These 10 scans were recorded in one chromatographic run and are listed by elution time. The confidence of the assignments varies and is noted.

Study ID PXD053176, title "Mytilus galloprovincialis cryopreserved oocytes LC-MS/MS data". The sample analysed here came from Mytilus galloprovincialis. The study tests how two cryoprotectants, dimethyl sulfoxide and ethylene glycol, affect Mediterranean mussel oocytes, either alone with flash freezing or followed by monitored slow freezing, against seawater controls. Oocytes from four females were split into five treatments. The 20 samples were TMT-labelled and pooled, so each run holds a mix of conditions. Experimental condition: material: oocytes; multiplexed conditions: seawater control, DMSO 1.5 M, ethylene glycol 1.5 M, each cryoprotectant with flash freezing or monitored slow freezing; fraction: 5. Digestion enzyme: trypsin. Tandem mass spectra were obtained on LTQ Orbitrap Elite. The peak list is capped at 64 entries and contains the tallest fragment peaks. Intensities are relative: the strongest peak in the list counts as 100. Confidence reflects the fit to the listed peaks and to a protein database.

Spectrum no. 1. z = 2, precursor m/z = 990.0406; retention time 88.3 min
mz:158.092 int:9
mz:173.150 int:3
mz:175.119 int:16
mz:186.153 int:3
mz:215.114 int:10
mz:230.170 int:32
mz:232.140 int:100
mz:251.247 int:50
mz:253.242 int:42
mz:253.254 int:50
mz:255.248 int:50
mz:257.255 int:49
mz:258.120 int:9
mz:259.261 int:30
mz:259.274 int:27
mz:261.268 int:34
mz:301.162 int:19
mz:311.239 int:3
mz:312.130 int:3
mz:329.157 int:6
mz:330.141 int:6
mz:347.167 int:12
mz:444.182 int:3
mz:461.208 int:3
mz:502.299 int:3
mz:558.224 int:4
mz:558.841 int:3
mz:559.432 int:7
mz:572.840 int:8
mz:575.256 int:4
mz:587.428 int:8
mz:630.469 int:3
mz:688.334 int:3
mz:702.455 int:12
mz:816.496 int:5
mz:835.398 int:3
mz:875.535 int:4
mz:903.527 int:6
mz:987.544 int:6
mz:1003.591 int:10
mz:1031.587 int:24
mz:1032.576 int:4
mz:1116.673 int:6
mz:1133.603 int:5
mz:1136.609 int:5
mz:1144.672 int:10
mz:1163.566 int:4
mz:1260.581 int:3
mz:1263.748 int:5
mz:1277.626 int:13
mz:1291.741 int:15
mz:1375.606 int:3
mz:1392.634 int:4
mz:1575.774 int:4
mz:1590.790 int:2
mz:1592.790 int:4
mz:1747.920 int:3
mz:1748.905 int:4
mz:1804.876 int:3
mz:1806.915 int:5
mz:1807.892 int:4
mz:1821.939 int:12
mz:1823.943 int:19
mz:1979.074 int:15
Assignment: [TMT6plex]-K[TMT6plex]DNSQLFINNN[Deamidated]GR (99%)
Elemental formula: C79[13C]8H141N23[15N]2O27 | Bonds covered: 12 of 12 | Species: Mytilus galloprovincialis | Order not fixed by the main ion series: none
Matched peaks:
158.092: y1-17
175.119: y1
215.114: y2-17
230.170: intact tag
232.140: y2
329.157: y3-18
330.141: y3-17
347.167: y3
444.182: y4-17
461.208: y4
502.299: int QLFI
558.224: y5-17
559.432: a1
572.840: b6^2+
575.256: y5
587.428: b1
688.334: y6
702.455: b2
816.496: b3
835.398: y7
875.535: a4
903.527: b4
1003.591: a5
1031.587: b5
1116.673: a6
1144.672: b6
1163.566: y10
1260.581: y11-17
1263.748: a7
1277.626: y11
1291.741: b7
1375.606: y12-17
1392.634: y12
1747.920: b11
1979.074: prec

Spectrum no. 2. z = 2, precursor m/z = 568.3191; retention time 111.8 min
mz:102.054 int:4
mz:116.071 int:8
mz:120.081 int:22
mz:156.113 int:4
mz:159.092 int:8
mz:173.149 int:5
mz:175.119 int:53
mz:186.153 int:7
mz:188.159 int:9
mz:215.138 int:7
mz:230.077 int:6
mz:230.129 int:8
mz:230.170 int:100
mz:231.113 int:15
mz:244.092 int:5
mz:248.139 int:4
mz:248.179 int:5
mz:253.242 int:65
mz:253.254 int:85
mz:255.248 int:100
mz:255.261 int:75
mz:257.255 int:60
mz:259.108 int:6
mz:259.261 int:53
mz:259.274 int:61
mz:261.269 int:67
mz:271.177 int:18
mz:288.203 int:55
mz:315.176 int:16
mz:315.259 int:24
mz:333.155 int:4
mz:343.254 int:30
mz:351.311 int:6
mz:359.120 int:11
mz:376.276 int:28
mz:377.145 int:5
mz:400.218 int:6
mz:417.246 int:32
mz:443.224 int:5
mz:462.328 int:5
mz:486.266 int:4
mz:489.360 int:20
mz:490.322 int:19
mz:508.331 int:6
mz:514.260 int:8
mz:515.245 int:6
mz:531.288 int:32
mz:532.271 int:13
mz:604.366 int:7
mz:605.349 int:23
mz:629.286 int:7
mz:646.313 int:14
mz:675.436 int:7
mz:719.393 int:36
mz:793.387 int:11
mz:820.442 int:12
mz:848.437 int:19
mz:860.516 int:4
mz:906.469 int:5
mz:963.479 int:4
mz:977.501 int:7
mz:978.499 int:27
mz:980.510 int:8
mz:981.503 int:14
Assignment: [TMT6plex]-LFNN[Deamidated]EIR (70%); else [TMT6plex]-LFN[Deamidated]NEIR (25%)
Species: Mytilus galloprovincialis
Matched peaks, taking the likeliest candidate:
102.054: immonium E
120.081: immonium F
175.119: y1
230.170: intact tag
271.177: y2-17
288.203: y2
315.259: a1
343.254: b1
359.120: int NN[Deamidated]E
377.145: int FNN[Deamidated]
400.218: y3-17
417.246: y3
462.328: a2
490.322: b2
514.260: y4-18
515.245: y4-17
532.271: y4
604.366: b3
629.286: y5-17
646.313: y5
719.393: b4
793.387: y6
820.442: a5
848.437: b5

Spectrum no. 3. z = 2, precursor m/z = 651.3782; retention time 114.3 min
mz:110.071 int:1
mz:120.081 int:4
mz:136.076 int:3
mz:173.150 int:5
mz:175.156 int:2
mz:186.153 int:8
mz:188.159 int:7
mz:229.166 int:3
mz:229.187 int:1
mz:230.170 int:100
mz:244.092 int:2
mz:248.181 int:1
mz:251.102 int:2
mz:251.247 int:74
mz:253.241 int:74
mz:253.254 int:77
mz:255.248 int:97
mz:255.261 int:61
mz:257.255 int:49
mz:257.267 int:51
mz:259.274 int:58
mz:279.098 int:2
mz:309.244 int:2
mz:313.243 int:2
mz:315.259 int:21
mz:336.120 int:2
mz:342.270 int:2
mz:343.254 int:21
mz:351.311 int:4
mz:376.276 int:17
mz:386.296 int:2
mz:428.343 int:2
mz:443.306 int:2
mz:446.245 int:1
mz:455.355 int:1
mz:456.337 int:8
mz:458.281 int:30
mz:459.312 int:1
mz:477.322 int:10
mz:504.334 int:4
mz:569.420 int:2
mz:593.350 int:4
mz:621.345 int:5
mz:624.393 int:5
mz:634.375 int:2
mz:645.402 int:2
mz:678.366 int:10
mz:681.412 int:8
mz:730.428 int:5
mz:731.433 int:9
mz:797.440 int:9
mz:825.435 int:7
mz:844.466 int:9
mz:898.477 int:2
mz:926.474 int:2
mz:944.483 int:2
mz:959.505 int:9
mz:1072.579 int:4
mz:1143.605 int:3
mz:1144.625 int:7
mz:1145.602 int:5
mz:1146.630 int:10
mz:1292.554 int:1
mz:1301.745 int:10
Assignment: [TMT6plex]-IN[Deamidated]YGFTK[TMT6plex] (99%)
Elemental formula: C56[13C]8H98N10[15N]2O16 | Bonds covered: 6 of 6 | Order not fixed by the main ion series: none
Matched peaks:
120.081: immonium F
136.076: immonium Y
230.170: intact tag
315.259: a1
343.254: b1
376.276: y1
458.281: b2
459.312: y2-18
477.322: y2
593.350: a3
621.345: b3
624.393: y3
678.366: b4
681.412: y4
797.440: a5
825.435: b5
926.474: b6
959.505: y6
1301.745: prec

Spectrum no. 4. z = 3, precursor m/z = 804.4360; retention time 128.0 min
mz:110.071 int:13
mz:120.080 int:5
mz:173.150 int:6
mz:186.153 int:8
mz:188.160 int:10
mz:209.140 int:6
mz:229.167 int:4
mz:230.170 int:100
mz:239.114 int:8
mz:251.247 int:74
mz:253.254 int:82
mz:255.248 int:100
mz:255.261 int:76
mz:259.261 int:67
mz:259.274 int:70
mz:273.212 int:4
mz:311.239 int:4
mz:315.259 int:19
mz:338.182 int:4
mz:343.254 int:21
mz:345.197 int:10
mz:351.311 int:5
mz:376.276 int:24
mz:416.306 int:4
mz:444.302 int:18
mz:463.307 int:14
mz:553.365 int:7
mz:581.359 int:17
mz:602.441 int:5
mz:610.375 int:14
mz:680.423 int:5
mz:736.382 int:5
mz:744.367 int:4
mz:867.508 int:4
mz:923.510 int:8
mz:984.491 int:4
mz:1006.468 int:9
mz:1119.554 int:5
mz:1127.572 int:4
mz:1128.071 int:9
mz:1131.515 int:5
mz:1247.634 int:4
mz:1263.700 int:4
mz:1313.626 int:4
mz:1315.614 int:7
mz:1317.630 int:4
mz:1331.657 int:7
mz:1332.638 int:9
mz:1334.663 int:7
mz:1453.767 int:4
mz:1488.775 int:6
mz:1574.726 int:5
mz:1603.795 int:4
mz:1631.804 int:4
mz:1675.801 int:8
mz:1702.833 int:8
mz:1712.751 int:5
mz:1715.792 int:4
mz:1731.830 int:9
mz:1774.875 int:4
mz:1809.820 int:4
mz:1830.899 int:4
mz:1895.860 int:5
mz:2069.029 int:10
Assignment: [TMT6plex]-LTHVQDQLEQTSAVFSK[TMT6plex] + a sodium ion in place of a proton (+21.982 Da) (site open) (90%)
Species: Mytilus galloprovincialis
Matched peaks:
110.071: immonium H
120.080: immonium F
230.170: intact tag
315.259: a1
338.182: int THV
343.254: b1
376.276: y1
416.306: a2
444.302: b2
463.307: y2
553.365: a3
581.359: b3
610.375: y3
680.423: b4
736.382: y11-17^2+
867.508: y6
923.510: b6
984.491: y15^2+
1247.634: y9
1488.775: y11
1603.795: y12
1631.804: b12
1702.833: b13
1731.830: y13
1830.899: y14
2069.029: y16

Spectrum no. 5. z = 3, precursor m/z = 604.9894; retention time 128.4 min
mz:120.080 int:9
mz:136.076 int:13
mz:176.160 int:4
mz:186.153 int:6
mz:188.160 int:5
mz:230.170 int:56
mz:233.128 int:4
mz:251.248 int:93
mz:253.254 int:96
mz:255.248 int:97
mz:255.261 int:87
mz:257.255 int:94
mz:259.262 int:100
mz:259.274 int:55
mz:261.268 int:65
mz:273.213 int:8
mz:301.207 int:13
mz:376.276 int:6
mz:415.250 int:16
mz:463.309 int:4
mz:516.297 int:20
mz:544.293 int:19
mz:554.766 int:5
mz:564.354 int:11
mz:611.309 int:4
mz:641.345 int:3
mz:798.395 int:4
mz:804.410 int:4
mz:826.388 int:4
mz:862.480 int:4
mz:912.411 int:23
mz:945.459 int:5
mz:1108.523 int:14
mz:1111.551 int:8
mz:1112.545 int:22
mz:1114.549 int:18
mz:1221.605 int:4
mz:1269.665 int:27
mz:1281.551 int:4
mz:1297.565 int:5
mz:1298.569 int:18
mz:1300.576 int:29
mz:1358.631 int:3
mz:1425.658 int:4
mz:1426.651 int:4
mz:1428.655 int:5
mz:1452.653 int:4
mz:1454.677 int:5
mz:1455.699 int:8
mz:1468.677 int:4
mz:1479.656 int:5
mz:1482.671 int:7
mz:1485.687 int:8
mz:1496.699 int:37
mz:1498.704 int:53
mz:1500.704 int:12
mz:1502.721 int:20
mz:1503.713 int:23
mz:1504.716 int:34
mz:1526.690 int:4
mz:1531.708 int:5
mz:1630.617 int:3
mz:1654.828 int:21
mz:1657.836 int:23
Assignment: unknown

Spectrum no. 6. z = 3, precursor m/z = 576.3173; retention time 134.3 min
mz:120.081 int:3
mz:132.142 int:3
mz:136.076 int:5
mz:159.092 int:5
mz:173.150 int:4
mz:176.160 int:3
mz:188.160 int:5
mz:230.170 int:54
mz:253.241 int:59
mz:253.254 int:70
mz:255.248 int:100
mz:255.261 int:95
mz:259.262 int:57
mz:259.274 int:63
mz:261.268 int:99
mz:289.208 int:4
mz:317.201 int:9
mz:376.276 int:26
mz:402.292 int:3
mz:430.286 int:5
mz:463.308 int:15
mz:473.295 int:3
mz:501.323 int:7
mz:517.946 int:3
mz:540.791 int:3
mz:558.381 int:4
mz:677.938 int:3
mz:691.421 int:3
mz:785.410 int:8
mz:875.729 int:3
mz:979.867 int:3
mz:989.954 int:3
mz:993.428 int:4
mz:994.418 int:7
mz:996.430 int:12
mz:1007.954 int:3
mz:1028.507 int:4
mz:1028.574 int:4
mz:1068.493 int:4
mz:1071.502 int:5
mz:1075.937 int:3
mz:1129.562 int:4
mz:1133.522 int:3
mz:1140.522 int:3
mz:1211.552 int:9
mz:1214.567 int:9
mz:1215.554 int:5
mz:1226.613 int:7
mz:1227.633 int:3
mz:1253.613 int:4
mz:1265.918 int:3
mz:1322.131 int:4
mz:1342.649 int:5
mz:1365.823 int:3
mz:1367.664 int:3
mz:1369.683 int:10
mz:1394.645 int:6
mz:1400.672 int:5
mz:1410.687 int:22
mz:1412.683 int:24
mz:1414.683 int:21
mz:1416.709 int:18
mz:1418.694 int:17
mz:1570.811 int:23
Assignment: [TMT6plex]-SLAPTWEDLSK[TMT6plex] plus a sodium ion in place of a proton (+21.982 Da), site not determined (40%); else none of these (60%)
Matched peaks:
159.092: immonium W
230.170: intact tag
289.208: a1
317.201: b1
376.276: y1
402.292: a2
430.286: b2
463.308: y2
501.323: b3
558.381: y3-18
691.421: y4
1129.562: y7
1226.613: y8

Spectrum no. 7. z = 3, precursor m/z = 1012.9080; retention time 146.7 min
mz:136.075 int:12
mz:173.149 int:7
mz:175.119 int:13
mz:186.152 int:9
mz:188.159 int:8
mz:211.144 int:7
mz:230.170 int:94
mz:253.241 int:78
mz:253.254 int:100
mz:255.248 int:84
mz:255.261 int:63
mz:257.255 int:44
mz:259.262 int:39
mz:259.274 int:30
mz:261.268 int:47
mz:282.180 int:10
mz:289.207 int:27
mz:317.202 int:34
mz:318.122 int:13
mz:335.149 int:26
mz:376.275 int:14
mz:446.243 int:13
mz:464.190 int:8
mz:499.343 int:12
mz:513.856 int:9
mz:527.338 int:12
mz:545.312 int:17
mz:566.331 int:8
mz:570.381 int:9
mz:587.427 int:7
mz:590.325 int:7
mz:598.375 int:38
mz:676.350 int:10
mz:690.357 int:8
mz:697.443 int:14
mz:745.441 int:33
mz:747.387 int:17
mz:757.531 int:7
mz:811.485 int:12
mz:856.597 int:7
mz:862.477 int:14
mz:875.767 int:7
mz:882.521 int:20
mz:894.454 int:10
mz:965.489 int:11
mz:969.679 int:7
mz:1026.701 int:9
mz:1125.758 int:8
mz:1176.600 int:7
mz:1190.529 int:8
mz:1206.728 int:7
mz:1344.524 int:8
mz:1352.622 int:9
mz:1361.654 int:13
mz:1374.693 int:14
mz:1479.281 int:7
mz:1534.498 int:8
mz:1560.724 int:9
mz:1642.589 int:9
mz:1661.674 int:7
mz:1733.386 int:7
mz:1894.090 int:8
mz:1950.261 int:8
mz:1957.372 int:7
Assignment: [TMT6plex]-K[TMT6plex]GLVLGVYEGEDETLLTNAAEK[TMT6plex] (75%); else none of these (25%)
Matched peaks:
136.075: immonium Y
230.170: intact tag
376.275: y1
513.856: b6^2+
587.427: b1
757.531: b3
856.597: b4
862.477: y6
969.679: b5
1026.701: b6
1125.758: b7

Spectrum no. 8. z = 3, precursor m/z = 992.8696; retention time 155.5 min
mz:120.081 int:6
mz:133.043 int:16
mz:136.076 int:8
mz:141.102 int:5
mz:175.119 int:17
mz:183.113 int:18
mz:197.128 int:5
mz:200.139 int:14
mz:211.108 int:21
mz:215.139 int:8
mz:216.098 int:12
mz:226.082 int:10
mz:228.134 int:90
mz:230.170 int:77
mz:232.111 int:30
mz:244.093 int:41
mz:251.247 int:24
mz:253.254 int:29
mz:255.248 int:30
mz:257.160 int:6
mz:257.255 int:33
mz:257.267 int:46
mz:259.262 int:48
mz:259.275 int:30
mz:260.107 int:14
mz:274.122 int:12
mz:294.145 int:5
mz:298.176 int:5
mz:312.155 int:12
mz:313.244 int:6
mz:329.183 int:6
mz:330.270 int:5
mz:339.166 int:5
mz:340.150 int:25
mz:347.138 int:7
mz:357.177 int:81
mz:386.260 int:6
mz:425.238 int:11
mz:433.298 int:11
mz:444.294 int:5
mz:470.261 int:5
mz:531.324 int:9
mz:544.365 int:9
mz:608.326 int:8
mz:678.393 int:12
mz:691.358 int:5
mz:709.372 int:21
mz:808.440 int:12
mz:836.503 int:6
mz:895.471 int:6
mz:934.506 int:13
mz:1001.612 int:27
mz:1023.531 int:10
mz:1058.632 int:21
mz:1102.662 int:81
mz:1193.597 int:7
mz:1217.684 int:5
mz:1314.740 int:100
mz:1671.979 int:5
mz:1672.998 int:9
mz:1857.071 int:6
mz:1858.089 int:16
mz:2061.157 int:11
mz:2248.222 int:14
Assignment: LNEIC[Carbamidomethyl]VSTSDSVK[TMT6plex]PDTPLLFSGLVR (99%)
Elemental formula: C128[13C]4H219N32[15N]O42S | Bonds covered: 14 of 24 | Order not fixed by the main ion series: L1-N2, C5-V6, S7-D10, S11-V12, P17-L19, G22-V24
Matched peaks:
120.081: immonium F
133.043: immonium C(cam)
175.119: y1
200.139: a2
211.108: b2-17
216.098: int NE-28
226.082: int NE-18
228.134: b2
230.170: intact tag
232.111: int C[Carbamidomethyl]V-28
244.093: int NE
257.160: y2-17
260.107: int C[Carbamidomethyl]V
274.122: int IC[Carbamidomethyl]
329.183: a3
339.166: b3-18
340.150: b3-17
347.138: int C[Carbamidomethyl]VS
357.177: b3
444.294: y4
470.261: b4
531.324: y5
544.365: int SVK[TMT6plex]
678.393: y6
836.503: y13^2+
1001.612: y9
1102.662: y10
1217.684: y11
1314.740: y12
1858.089: y15
2248.222: y19

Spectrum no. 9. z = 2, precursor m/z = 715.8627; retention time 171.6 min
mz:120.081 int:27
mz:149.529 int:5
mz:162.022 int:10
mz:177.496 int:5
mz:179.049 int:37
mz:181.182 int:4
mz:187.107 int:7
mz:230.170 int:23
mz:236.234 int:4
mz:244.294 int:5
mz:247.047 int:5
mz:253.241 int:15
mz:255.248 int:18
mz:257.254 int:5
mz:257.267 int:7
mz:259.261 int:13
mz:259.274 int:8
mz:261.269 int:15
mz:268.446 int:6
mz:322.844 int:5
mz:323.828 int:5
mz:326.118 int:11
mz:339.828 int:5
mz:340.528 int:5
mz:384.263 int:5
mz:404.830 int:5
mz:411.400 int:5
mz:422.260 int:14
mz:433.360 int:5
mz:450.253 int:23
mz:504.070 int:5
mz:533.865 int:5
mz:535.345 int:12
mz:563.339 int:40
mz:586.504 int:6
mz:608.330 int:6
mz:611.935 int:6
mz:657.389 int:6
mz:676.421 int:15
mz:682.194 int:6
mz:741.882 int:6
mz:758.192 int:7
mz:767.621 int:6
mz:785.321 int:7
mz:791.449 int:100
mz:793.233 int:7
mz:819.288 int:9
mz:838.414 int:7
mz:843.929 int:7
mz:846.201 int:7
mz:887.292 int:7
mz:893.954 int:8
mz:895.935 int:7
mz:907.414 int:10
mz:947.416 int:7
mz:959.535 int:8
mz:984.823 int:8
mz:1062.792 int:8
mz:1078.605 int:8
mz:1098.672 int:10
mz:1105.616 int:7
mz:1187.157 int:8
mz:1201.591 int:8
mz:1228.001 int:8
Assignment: [TMT6plex]-GYILDVSQFC[Carbamidomethyl] (99%)
Elemental formula: C62[13C]4H100N13[15N]O19S | Bonds covered: 6 of 9 | Order not fixed by the main ion series: G1-Y2, V6-Q8
Matched peaks:
120.081: immonium F
179.049: y1
187.107: int VS
230.170: intact tag
326.118: y2
422.260: a2
450.253: b2
535.345: a3
563.339: b3
676.421: b4
791.449: b5
959.535: b7-18
1105.616: b8

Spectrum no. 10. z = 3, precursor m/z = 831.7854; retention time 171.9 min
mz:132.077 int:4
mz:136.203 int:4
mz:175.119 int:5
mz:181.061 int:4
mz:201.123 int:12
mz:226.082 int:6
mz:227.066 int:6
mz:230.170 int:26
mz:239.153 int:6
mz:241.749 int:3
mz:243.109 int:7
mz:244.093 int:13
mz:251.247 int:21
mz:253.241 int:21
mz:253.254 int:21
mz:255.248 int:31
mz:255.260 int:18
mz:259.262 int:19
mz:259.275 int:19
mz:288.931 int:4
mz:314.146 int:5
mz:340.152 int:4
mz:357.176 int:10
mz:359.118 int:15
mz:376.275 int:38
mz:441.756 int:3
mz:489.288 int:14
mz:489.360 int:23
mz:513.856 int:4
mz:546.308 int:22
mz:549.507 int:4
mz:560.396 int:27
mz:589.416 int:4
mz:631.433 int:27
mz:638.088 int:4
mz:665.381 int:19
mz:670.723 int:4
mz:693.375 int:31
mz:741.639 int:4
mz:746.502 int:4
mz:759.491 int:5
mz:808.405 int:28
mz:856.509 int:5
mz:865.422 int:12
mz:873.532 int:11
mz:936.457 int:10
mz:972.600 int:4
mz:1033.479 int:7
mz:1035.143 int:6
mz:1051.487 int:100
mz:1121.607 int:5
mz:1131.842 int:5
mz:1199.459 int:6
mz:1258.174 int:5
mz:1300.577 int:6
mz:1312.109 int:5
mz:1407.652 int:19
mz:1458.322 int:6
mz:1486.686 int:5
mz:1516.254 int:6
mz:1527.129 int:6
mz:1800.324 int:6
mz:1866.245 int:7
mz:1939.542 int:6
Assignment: [TMT6plex]-GTTGFN[Deamidated]GADIQDLVNQAALK[TMT6plex] selected as M+1 (90%)
Elemental formula: C103[13C]8H180N26[15N]2O36 | Bonds covered: 15 of 19 | Order not fixed by the main ion series: G1-T3, I10-D12
Matched peaks:
230.170: intact tag
243.109: int NQ
244.093: int QD
314.146: int NQA
357.176: int DIQ
359.118: int N[Deamidated]GAD
376.275: y1
489.288: b3
489.360: y2
546.308: b4
560.396: y3
631.433: y4
665.381: a5
693.375: b5
759.491: y5
808.405: b6
856.509: y6-17
865.422: b7
873.532: y6
936.457: b8
972.600: y7
1033.479: b9-18
1051.487: b9
1407.652: b12